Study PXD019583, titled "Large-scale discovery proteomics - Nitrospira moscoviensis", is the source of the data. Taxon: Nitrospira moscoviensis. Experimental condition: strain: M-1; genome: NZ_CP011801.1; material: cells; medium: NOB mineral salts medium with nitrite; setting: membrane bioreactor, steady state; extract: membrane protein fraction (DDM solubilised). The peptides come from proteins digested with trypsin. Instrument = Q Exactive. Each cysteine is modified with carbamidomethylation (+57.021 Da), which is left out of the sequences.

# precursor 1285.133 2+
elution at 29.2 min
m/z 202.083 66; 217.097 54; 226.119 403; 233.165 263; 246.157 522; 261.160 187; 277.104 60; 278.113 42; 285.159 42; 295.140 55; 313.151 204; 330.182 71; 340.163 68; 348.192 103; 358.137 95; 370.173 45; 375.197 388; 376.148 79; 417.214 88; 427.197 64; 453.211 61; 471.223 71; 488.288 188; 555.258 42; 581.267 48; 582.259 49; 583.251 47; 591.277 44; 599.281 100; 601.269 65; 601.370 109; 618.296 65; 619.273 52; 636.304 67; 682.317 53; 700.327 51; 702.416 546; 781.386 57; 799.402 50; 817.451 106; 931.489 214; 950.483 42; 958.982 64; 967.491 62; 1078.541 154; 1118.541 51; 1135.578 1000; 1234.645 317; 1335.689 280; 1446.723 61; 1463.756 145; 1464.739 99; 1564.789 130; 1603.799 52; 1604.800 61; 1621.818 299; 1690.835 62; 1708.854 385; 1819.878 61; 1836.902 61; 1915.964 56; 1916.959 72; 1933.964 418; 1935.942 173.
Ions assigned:
m/z 1135.578: y10
m/z 702.416: y6
m/z 246.157: y2
m/z 1933.964: y18
m/z 226.119: int PQ
m/z 375.197: y3
m/z 1708.854: y16
m/z 1234.645: y11
m/z 1621.818: y15
m/z 1335.689: y12
m/z 233.165: a2
m/z 931.489: y8
m/z 313.151: int PQS
m/z 488.288: y4
m/z 261.160: b2
m/z 1078.541: y9
m/z 1463.756: y13
m/z 1564.789: y14
m/z 601.370: y5
m/z 817.451: y7
m/z 348.192: b3
m/z 599.281: int PQSGTQ
m/z 417.214: b4-H2O
m/z 376.148: int SSSN
m/z 1916.959: y18-NH3
m/z 330.182: b3-H2O
m/z 471.223: int PQSGT
m/z 340.163: int NPQ
m/z 636.304: b6
m/z 202.083: int SN
m/z 618.296: b6-H2O
m/z 958.982: y18-NH3^2
m/z 427.197: int SNPQ
m/z 1690.835: y16-H2O
m/z 967.491: y18^2
m/z 1819.878: y17-NH3
m/z 1446.723: y13-NH3
m/z 1836.902: y17
m/z 1604.800: y15-NH3
m/z 1915.964: y18-H2O
m/z 295.140: int PQS-H2O
m/z 1603.799: y15-H2O
m/z 619.273: b6-NH3
m/z 1118.541: y10-NH3
m/z 370.173: int PQSG
Best hit: FISSSNPQSGTQTVGFNDTLIEAR
Probability: 99%
Mods: none | Chemical formula: C110H173N31O40 | Backbone bonds with an ion: 19 of 23 | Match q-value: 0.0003 | Measured neutral mass: 2568.251 Da